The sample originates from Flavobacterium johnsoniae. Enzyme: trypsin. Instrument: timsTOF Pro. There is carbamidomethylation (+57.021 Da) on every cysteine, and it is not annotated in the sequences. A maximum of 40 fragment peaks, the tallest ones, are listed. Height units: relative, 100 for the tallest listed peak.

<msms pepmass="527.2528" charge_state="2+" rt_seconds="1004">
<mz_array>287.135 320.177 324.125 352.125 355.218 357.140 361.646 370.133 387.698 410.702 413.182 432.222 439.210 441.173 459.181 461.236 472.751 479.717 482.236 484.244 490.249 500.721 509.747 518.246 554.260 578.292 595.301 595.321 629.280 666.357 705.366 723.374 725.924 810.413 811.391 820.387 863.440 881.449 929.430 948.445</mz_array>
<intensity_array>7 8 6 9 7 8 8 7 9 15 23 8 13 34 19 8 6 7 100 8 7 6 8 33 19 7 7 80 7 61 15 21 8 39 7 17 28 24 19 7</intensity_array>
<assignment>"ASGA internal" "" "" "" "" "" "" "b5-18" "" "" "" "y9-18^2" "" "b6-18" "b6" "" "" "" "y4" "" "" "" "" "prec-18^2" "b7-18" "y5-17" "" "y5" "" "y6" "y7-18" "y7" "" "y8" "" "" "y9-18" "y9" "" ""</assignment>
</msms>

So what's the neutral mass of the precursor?
1052.491 Da, where the mass equals 2 times (m/z − 1.00728).

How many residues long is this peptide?
Residue count: 11.

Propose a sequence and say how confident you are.
* DGASGAIYGSR | 99%

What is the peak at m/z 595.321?
m/z 595.321: y5, the last 5 residues (IYGSR), charge 1+.

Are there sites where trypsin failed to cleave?
Zero.

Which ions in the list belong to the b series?
b6.

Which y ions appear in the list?
y4, y5, y6, y7, y8 and y9.